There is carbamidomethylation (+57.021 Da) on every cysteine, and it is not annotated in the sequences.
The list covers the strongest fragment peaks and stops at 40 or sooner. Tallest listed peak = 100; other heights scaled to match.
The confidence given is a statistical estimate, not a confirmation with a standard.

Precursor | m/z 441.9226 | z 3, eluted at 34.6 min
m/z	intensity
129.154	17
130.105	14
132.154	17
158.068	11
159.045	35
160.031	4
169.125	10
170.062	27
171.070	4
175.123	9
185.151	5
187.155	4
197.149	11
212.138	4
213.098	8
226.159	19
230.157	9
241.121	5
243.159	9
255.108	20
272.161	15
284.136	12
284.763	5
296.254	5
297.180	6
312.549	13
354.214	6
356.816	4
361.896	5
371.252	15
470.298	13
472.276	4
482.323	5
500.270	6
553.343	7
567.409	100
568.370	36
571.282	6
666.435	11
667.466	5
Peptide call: WASANKVPVVPR - 0.90
Monoisotopic mass: 1322.7459 Da
Mass error: +0.0 ppm
Bonds covered: 5 of 11
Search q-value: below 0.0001
From protein: Glycolate oxidase FAD-linked subunit (MSMEI_4909, I7FRG0)
Position in protein: 59-70
Annotation: 371.252 is y3; 272.161 is y2; 470.298 is y4; 666.435 is y6; 175.123 is y1; 354.214 is y3-NH3

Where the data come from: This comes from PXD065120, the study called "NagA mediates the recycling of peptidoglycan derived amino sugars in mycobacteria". Biological source: Mycolicibacterium smegmatis. Experimental condition: material: whole cells; medium: Middlebrook 7H9; time: mid-exponential phase (OD600 0.8); genotype: wild type. The digesting enzyme was trypsin. The peptides were measured on Orbitrap Fusion.